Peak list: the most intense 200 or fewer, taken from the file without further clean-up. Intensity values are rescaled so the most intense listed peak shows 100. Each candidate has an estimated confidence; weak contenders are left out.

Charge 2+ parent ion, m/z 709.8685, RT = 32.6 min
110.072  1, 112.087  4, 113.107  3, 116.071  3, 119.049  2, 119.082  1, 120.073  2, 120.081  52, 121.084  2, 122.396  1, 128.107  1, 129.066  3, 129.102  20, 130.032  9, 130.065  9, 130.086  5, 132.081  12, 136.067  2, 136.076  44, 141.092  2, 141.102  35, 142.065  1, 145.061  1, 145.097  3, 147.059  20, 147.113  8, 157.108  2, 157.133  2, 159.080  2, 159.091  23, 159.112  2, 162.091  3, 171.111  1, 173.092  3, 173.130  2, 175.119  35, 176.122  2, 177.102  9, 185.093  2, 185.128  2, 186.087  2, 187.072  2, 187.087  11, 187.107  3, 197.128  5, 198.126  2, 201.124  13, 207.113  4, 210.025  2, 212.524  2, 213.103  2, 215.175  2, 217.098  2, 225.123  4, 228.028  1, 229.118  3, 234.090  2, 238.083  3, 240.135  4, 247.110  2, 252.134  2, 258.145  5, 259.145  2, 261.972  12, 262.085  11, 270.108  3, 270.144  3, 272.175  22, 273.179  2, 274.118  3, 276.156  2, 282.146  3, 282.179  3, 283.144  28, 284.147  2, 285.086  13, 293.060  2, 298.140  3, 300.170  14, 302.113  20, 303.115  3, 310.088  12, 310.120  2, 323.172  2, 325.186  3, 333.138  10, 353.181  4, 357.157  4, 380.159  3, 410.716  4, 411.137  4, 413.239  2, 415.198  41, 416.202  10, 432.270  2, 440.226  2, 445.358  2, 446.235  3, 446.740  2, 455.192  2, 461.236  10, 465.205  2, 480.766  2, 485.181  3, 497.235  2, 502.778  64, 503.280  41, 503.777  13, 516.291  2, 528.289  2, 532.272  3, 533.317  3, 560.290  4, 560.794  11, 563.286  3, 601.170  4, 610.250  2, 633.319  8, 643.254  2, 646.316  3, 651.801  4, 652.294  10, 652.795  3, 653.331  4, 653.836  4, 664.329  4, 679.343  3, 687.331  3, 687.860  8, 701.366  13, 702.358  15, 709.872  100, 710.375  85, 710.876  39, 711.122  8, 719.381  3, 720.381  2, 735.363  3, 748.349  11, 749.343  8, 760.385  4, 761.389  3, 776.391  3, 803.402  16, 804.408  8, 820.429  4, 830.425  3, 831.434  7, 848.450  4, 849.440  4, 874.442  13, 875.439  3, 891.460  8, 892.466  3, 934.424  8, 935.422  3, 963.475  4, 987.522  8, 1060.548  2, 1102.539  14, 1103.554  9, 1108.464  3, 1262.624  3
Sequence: LWDLATGETTRR [good, 90%]
Calculated monoisotopic mass: 1417.7314 Da | Mass error: -6.3 ppm | Bond coverage: 9 of 11 | Precursor neutral mass: 1417.722 Da | Residues whose order the peaks leave open: G7-E8, T10-R11
Fragment annotation:
112.087  Imm-R-NH3
157.108  y1-H2O
159.091  Imm-W
175.119  y1
176.122  y1 iso1
272.175  a2
273.179  a2 iso1
300.170  b2
410.716  y7^2
415.198  b3
416.202  b3 iso1
432.270  y3
446.235  y8^2
446.740  y8^2 iso1
502.778  y9^2
503.280  y9^2 iso1
503.777  y9^2 iso2
516.291  y4-NH3
528.289  b4
533.317  y4
560.290  y10^2
653.331  y11^2
653.836  y11^2 iso1
701.366  precursor-NH3^2
702.358  y6-NH3
709.872  precursor^2
710.375  precursor^2 iso1
710.876  precursor^2 iso2
719.381  y6
720.381  y6 iso1
803.402  y7-NH3
804.408  y7-NH3 iso1
820.429  y7
874.442  y8-NH3
875.439  y8-NH3 iso1
891.460  y8
892.466  y8 iso1
987.522  y9-NH3
1102.539  y10-NH3

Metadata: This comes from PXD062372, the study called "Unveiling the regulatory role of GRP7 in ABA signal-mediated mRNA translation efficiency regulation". The sample was taken from Arabidopsis thaliana. The study examines how abscisic acid signalling regulates mRNA translation efficiency in Arabidopsis through the RNA-binding proteins GRP7 and GRP8. In this proteomics part, FLAG-tagged ribosomal protein eL18 was immunoprecipitated from transgenic seedlings to identify ribosome-associated proteins, with wild-type Col-0 seedlings as the negative control. Anti-FLAG immunoprecipitation from three-day-old seedlings; elution in SDS buffer, Coomassie gel, in-gel DTT reduction, iodoacetamide alkylation, trypsin digestion, acetonitrile peptide extraction; nanoLC-MS/MS on Q Exactive. Recorded for this sample: material: seedlings, 3 days old; strain: Col-0; genotype: pACTIN2::FLAG-eL18y transgenic; extract: anti-FLAG immunoprecipitate; method: in-gel digest, nanoLC-MS/MS Q Exactive. Protease: trypsin. Fragmentation: HCD.